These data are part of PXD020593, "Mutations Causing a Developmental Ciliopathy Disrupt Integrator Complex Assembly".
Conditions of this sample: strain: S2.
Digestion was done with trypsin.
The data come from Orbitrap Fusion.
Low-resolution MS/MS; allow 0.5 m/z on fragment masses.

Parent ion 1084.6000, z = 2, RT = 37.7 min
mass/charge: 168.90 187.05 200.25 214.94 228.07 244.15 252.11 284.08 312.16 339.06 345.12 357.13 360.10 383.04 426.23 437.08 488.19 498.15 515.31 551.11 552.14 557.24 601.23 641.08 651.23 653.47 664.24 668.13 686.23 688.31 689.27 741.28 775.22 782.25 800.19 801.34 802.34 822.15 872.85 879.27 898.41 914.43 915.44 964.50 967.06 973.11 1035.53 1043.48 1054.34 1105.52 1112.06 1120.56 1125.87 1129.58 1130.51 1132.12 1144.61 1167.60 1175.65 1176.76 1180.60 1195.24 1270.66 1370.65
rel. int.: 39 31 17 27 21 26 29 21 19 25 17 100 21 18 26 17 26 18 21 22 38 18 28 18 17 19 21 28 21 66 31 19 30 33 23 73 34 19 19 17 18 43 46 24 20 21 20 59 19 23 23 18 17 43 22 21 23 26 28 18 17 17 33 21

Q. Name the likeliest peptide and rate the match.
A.
  IENLDTLVNLEILSLQANR | 99%

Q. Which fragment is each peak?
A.
339.06: b3-H2O
357.13: b3
360.10: y3
488.19: y4
557.24: a5
601.23: y5
686.23: b6
688.31: y6
689.27: y6+i
782.25: b7-NH3
801.34: y7
802.34: y7+i
898.41: b8
914.43: y8
1043.48: y9
1270.66: y11

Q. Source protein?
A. Dynein axonemal assembly factor 1 homolog (sds22, Q9U3W5, Drosophila melanogaster), residues 186 to 204.

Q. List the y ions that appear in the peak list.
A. y3, y4, y5, y6, y7, y8, y9 and y11.

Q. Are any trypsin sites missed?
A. It has none.